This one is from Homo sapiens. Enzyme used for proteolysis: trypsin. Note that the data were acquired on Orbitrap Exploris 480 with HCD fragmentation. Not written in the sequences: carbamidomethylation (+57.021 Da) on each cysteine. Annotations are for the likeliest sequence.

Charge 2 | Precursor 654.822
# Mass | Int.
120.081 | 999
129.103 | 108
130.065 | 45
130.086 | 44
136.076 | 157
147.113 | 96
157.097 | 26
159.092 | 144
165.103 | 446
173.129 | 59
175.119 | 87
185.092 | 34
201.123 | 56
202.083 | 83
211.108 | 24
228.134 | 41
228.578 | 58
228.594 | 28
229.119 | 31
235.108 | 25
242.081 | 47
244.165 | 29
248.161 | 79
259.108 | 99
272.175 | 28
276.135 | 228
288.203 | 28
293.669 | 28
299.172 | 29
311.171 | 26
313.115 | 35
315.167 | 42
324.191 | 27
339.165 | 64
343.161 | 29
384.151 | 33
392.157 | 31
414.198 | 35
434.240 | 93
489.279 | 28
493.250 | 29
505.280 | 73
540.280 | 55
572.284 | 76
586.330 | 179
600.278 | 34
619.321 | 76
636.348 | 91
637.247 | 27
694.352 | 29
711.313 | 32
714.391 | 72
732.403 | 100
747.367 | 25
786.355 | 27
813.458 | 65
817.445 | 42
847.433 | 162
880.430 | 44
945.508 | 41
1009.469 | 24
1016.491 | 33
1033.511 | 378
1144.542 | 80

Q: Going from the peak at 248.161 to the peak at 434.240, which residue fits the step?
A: The residue matching the gap of 186.079 is tryptophan (W), residue mass 186.079.

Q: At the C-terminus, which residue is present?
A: That is lysine (K).

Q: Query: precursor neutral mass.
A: 1307.629 Da, found by subtracting 1.00728 from the m/z and multiplying the difference by 2.

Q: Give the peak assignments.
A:
147.113,y1+
248.161,y2+
434.240,y3+
505.280,y4+
619.321,y5+
732.403,y6+
847.433,y7+
1033.511,y8+
276.135,b2+
129.103,y1-H2O+
130.086,y1-NH3+
714.391,y6-H2O+
1016.491,y8-NH3+
572.284,y9-H2O++
259.108,b2-NH3+
786.355,b6-H2O+
201.123,DL-CO internal
228.134,LN internal
229.119,DL internal
299.172,LNA internal
343.161,DLN internal
414.198,DLNA internal
120.081,immonium F
159.092,immonium W

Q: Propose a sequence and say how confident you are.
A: FQWDLNAWTK
Confidence: very strong, 99%